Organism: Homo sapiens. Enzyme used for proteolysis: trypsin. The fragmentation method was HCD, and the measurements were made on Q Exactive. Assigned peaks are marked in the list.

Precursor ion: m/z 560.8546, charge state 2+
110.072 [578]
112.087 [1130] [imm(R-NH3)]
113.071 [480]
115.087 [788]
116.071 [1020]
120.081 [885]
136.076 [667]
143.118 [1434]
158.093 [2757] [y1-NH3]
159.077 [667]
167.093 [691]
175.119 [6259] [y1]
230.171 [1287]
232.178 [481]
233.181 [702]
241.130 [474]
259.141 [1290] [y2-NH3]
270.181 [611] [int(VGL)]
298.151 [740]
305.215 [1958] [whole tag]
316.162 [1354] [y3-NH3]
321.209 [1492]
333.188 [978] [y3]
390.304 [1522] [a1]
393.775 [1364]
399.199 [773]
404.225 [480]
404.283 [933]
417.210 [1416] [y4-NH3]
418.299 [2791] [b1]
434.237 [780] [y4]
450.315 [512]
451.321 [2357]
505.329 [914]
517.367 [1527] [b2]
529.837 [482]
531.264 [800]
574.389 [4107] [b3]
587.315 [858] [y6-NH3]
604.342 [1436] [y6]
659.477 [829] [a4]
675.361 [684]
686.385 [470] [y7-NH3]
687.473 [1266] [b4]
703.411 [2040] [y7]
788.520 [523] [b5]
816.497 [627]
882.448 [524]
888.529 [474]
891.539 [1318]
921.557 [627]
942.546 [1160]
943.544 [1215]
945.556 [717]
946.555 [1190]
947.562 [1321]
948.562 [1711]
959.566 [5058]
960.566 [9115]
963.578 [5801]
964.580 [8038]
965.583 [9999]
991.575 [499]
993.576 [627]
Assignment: [TMTpro]-LVGLTGTR (0.99)
Formula: C43[13C]7H90N12[15N]2O14
Precursor mass error: +0.9 ppm
Explained intensity: 33%
Backbone bonds with an ion: 6 of 7
Protein's organism: Homo sapiens